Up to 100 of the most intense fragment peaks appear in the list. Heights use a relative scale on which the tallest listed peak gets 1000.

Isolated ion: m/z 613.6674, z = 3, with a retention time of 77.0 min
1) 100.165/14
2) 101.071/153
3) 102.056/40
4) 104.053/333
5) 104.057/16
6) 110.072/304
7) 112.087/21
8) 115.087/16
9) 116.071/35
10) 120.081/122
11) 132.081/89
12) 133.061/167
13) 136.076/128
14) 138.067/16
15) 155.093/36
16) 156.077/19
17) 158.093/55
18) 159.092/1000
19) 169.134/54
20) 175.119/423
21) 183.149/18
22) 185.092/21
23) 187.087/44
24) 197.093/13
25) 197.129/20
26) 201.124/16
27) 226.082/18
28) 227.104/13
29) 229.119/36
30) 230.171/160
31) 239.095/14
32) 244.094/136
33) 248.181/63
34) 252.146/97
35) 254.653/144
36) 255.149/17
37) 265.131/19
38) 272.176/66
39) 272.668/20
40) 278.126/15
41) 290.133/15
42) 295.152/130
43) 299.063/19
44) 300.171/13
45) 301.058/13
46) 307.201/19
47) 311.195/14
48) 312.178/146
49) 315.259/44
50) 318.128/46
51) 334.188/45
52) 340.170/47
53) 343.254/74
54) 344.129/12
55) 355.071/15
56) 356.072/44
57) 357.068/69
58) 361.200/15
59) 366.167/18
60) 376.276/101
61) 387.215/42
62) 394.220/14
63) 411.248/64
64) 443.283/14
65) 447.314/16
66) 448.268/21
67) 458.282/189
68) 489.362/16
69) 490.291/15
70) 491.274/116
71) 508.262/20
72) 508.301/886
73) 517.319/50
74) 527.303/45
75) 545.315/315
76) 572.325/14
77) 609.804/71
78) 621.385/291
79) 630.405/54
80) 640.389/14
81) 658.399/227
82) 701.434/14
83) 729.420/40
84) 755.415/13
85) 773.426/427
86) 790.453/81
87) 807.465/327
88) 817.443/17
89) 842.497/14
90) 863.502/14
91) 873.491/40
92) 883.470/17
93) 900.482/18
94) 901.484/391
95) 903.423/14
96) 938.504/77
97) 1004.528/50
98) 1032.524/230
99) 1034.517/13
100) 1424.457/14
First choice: (tmt)-LDSIDQMWLPVHR
P(correct): 0.99
Modifications: a TMT 6/10/11-plex tag on the N-terminus | Calculated monoisotopic mass: 1837.9712 Da | Mass error: +5.0 ppm | Cleavages seen: 12 of 12 | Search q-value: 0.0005 | From protein: Phosphoglycerate mutase (pgam1b, A0A669DN91) | Position in protein: 71-83 | Protein's organism: Oreochromis niloticus | Measured neutral mass: 1837.980 Da | Order not shown by the fragments: none
Fragment annotation: 159.092: imm W | 508.301: y4 | 773.426: b5 | 175.119: y1 | 901.484: b6 | 104.053: imm M | 807.465: y6 | 545.315: b3 | 110.072: imm H | 621.385: y5 | 1032.524: b7 | 658.399: b4 | 458.282: b2 | 230.171: cleaved tag | 101.071: imm Q | 312.178: y2 | 254.653: y4^2+ | 244.094: internal DQ | 295.152: y2-NH3 | 491.274: y4-NH3 | 938.504: y7 | 343.254: b1 | 272.176: internal WL-CO | 411.248: y3 | 158.093: y1-NH3 | 630.405: a4 | 169.134: internal PV-CO | 1004.528: a7 | 517.319: a3 | 318.128: internal MW | 334.188: internal PVH | 527.303: b3-H2O | 315.259: a1 | 873.491: a6 | 229.119: internal ID | 112.087: imm R-NH3 | 197.129: internal PV | 883.470: b6-H2O | 201.124: internal SI | 290.133: internal MW-CO | 490.291: y4-H2O | 311.195: y5^2+ | 394.220: y3-NH3 | 640.389: b4-H2O | 300.171: internal WL | 755.415: b5-H2O

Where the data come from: The material is from Oreochromis niloticus niloticus. Sample conditions: fraction: 5. Enzymatic digestion was performed using trypsin. The spectra come from Q Exactive, and fragmentation was by HCD.